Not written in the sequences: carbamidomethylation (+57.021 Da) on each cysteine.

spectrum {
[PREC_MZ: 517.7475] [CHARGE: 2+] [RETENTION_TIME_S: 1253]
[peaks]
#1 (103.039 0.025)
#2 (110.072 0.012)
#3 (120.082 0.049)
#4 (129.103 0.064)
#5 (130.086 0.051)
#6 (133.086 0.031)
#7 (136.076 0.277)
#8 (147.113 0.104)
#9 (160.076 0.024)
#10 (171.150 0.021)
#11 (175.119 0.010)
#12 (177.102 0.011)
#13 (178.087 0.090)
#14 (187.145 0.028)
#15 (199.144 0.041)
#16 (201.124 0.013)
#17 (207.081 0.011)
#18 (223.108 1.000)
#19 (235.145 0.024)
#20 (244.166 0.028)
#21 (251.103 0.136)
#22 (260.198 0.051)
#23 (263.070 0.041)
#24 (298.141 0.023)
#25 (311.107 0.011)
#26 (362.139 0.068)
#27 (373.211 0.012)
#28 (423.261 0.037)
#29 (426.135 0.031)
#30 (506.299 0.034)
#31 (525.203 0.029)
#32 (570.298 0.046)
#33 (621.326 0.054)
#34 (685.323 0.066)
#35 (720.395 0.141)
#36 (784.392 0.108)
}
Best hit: SYVDM(ox)YLK
Estimated confidence: almost certain
PTMs: oxidation on M5; Monoisotopic mass: 1033.4790 Da; Error: +1.4 ppm; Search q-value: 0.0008; Source protein: DNA topoisomerase 2-alpha (TOP2A, P11388); Residues: 269-276
Matched peaks:
y1-H2O	129.103
y1-NH3	130.086
immonium Y	136.076
y1	147.113
a2	223.108
b2	251.103
y2	260.198
int. DM(ox)	263.070
int. M(ox)Y	311.107
int. VDM(ox)	362.139
y3	423.261
int. DM(ox)Y	426.135
y4-CH4SO	506.299
int. YVDM(ox)	525.203
y4	570.298
y5-CH4SO	621.326
y5	685.323
y6-CH4SO	720.395
y6	784.392

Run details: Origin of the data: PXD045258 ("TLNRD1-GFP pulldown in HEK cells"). Sample from Homo sapiens. Conditions of this sample: strain: HEK293T; material: cell lysate; genotype: transient expression of GFP; treatment: GFP bait (control); medium: DMEM with 10% fetal bovine serum; extract: GFP-Trap pulldown. The proteins underwent trypsin digestion. The spectra come from Orbitrap Fusion Lumos, and fragmentation was by HCD.